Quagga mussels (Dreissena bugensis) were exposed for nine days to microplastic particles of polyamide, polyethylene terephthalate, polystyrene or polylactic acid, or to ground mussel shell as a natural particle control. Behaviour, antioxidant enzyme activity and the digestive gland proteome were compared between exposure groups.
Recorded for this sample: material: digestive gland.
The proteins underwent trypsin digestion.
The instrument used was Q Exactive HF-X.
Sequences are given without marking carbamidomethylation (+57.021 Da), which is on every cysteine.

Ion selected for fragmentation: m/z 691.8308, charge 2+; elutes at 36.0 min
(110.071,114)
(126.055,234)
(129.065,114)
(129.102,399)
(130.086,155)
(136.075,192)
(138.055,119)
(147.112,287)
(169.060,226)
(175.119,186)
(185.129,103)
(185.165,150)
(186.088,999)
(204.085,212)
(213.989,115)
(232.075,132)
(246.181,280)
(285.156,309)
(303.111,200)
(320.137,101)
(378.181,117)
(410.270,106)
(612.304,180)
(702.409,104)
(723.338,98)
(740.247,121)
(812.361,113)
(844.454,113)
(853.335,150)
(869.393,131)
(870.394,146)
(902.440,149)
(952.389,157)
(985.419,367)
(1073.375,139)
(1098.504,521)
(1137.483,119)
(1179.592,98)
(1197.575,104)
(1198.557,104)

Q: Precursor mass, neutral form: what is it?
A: Applying (m/z − 1.00728) × 2 yields 1381.647 Da.

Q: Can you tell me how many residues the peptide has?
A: 12 residues in total.

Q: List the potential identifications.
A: GQVLDEEHNDVK [99%]

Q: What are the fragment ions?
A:
110.071 → immonium H
129.102 → y1-H2O+
130.086 → y1-NH3+
147.112 → y1+
169.060 → b2-NH3+
186.088 → b2+
246.181 → y2+
285.156 → b3+
612.304 → y5+
723.338 → y6-H2O+
870.394 → y7+
985.419 → y8+
1098.504 → y9+
1137.483 → b10+
1197.575 → y10+